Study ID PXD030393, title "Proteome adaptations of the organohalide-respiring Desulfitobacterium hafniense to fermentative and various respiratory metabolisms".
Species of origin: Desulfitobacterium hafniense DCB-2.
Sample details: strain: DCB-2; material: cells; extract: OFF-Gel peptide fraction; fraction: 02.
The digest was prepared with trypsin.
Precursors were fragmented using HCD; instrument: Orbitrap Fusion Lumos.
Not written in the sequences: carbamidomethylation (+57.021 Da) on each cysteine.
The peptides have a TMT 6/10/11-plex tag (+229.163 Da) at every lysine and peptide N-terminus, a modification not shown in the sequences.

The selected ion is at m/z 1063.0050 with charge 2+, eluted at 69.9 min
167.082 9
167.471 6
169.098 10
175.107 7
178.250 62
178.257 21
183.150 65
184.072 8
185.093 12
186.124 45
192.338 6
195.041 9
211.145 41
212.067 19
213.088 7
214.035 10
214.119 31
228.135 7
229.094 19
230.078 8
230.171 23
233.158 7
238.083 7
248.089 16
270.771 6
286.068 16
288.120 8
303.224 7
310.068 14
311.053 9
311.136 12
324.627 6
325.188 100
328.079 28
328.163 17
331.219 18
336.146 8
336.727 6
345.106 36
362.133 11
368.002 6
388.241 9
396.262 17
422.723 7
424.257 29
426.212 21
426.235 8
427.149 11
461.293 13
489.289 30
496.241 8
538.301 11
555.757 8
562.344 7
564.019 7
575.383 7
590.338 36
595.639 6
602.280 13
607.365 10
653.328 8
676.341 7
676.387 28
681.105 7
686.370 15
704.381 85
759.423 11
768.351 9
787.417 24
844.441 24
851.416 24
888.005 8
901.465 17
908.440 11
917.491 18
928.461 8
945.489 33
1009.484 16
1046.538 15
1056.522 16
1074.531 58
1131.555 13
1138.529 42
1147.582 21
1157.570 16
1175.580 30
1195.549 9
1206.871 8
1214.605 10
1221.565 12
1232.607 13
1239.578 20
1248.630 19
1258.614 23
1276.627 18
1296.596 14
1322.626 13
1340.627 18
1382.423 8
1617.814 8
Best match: TGTTNM[Oxidation]GTETTPINVNND (secure, 99%)
Calculated monoisotopic mass: 2123.9844 Da; Intensity explained: 49%; Measured neutral mass: 2123.995 Da; Specificity: one end was not made by the enzyme
Peaks accounted for: 230.078 is y2-18, 230.171 is whole tag, 248.089 is y2, 288.120 is internal GTE, 303.224 is a1, 325.188 is internal PIN, 328.163 is internal NVN, 331.219 is b1, 345.106 is y3-17, 362.133 is y3, 388.241 is b2, 424.257 is internal PINV, 426.235 is internal TPIN, 461.293 is a3, 489.289 is b3, 538.301 is internal PINVN, 562.344 is a4, 590.338 is b4, 676.387 is a5, 686.370 is b5-18, 704.381 is b5, 768.351 is y7-17, 787.417 is b6-64, 844.441 is b7-64, 851.416 is b6, 908.440 is b7, 945.489 is b8-64, 1009.484 is b8, 1074.531 is b9-64, 1138.529 is b9, 1175.580 is b10-64, 1221.565 is b10-18, 1239.578 is b10, 1276.627 is b11-64, 1322.626 is b11-18, 1340.627 is b11